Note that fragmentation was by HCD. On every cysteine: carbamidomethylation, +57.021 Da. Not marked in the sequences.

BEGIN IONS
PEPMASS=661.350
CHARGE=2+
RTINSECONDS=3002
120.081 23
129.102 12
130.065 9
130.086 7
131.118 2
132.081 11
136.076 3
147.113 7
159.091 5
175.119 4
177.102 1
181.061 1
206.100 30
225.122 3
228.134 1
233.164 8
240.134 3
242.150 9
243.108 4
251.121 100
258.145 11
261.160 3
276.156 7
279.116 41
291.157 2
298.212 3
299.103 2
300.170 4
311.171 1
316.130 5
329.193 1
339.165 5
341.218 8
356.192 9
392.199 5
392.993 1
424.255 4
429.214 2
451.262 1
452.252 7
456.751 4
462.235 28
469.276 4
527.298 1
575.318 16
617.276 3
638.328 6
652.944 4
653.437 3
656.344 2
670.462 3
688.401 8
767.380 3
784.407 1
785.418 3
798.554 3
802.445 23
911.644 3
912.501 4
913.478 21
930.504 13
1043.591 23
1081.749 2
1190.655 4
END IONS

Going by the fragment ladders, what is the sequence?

The precursor is at m/z 661.350, its charge is 2+, and its neutral mass is 1320.685 Da.

y fragments, read from the C-terminus, starting with one water and one proton (19.018):
y1 147.113: +128.095 = K
y2 276.156: +129.043 = E
y3 462.235: +186.079 = W
y4 575.318: +113.083 = L/I
y5 688.401: +113.083 = L/I
y6 802.445: +114.044 = N
y7 930.504: +128.059 = Q
y8 1043.591: +113.087 = L/I
y9 1190.655: +147.064 = F
Gap between the last y ion and the whole peptide (MH+): 131.04 = M

b ladder as read from the N-terminus, with a proton (1.007) as the base:
b2 279.116: +278.109 = a gap (could be D + Y, or F + M, in either order)
b3 392.199: +113.083 = L/I

Peptide matched to the spectrum: MFIQNLLWEK, computed mass 1320.690 Da. Telling L from I takes more than these masses.

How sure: very strong
Assignments: 147.11 y1 +K, 276.16 y2 +E, 462.24 y3 +W, 575.32 y4 +L, 688.40 y5 +L, 802.45 y6 +N, 930.50 y7 +Q, 1043.59 y8 +I, 1190.66 y9 +F, 279.12 b2 +MF, 392.20 b3 +I, 129.10 y1-18, 130.09 y1-17, 258.15 y2-18, 785.42 y6-17, 912.50 y7-18, 913.48 y7-17, 456.75 y7-18^2, 617.28 b5-17, 251.12 a2, 228.13 int. NL, 233.16 int. FI-28, 242.15 int. IQ, 243.11 int. QN, 261.16 int. FI, 300.17 int. LW, 316.13 int. WE, 341.22 int. NLL, 356.19 int. IQN, 429.21 int. LWE, 469.28 int. IQNL, 527.30 int. NLLW, 120.08 imm. F, 159.09 imm. W